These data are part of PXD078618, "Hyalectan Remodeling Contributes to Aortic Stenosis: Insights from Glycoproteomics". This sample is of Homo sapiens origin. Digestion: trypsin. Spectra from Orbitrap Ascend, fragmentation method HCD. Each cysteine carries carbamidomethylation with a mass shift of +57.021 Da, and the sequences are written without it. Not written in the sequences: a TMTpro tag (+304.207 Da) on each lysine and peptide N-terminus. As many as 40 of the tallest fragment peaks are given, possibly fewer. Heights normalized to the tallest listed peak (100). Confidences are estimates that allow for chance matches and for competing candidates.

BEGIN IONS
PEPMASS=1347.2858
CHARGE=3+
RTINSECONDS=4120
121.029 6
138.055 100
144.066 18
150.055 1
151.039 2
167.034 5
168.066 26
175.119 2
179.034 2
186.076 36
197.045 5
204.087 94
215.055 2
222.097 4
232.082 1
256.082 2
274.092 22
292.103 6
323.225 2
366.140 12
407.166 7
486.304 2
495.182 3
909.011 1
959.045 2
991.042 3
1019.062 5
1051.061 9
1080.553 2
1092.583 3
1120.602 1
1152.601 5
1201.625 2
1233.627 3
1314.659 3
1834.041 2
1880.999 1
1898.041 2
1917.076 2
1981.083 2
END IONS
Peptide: M[+15.9949]IENGSLSFLPTLR plus an N-glycan near 2142 Da; its composition is open
Assignment confidence: 0.90
Precursor neutral mass: 4038.836 Da
Marked peaks:
175.119	y1
486.304	y4
1152.601	b8
138.055	HexNAc fragment oxonium
144.066	HexNAc fragment oxonium
168.066	HexNAc-2H2O oxonium
186.076	HexNAc-H2O oxonium
204.087	HexNAc oxonium
274.092	NeuAc-H2O oxonium
292.103	NeuAc oxonium
366.140	HexHexNAc oxonium
1051.061	Y1²⁺
1233.627	Y3²⁺
1314.659	Y4²⁺
1898.041	Y0